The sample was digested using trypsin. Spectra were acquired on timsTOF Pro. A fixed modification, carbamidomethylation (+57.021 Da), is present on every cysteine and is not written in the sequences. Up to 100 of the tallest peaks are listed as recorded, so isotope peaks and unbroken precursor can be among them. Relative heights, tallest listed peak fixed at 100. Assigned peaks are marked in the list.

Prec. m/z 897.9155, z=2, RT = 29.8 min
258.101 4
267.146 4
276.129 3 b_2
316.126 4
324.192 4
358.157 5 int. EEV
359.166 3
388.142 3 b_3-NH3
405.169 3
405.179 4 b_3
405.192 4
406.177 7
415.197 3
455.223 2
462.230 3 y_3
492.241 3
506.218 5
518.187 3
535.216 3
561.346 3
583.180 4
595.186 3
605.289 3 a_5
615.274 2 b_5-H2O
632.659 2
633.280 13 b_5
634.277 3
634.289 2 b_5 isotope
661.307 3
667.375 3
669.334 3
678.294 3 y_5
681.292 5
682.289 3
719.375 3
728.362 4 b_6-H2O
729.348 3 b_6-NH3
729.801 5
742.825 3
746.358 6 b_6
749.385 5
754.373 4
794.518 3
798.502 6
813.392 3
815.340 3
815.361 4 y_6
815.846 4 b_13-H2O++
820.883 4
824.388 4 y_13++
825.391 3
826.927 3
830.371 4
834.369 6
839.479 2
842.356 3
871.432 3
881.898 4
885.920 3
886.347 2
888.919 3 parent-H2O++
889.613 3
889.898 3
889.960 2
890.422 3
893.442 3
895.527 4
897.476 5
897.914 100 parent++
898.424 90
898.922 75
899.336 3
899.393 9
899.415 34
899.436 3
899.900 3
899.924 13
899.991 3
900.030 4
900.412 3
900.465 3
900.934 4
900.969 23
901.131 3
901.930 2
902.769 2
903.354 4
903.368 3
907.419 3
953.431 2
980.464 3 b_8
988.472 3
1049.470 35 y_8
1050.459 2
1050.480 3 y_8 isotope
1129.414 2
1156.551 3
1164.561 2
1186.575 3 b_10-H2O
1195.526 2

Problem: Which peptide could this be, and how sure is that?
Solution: FQEEVIPHHSEWEK
Estimated probability: 99%

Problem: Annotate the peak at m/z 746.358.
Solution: m/z 746.358 = b_6; the first 6 residues (FQEEVI), charge 1+.

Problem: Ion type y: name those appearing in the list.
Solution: y3, y5, y6, y8 and y13.